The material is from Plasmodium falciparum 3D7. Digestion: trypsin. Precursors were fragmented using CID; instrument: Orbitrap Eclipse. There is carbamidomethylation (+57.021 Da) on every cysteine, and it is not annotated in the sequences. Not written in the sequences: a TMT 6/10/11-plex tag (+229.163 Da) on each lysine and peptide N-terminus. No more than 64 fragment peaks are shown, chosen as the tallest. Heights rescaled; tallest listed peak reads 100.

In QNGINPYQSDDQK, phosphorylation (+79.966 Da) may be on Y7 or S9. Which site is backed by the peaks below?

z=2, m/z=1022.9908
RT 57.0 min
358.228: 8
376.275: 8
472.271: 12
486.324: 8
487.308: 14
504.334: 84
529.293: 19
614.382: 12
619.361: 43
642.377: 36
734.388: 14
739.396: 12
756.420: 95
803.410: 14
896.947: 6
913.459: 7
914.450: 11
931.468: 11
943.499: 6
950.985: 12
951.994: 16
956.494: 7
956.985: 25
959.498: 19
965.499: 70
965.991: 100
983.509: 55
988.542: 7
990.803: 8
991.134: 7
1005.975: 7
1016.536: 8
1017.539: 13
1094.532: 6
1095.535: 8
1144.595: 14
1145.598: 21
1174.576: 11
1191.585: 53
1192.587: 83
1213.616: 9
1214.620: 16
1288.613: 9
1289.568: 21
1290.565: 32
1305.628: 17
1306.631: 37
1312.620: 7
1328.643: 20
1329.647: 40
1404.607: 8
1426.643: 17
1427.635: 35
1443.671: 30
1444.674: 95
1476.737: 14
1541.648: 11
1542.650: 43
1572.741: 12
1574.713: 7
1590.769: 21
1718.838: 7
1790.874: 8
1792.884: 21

S9 fits b(7) at 1016.536 and b(8) at 1144.595; the alternative, Y7, fails to. Position of the modification: S9. Written out: QNGINPYQS(ph)DDQK.

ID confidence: secure
Explained peaks:
756.42	b(5)
504.33	y(2)
1191.59	y(8)-H3PO4
619.36	y(3)
642.38	b(4)
1290.57	y(8) iso1
1443.67	b(11)-H3PO4
1289.57	y(8)
1328.64	b(10)-H3PO4
529.29	b(3)
1305.63	y(9)-H3PO4
1144.60	b(8)
734.39	y(4)
487.31	y(2)-NH3
803.41	y(5)-H3PO4
614.38	a(4)
472.27	b(2)
739.40	b(5)-NH3
1541.65	b(11)
931.47	y(6)-H3PO4
1213.62	b(9)-H3PO4
376.28	y(1)
1016.54	b(7)
1095.54	y(7)-H3PO4 iso1
358.23	b(1)
486.32	y(2)-H2O
988.54	a(7)
1094.53	y(7)-H3PO4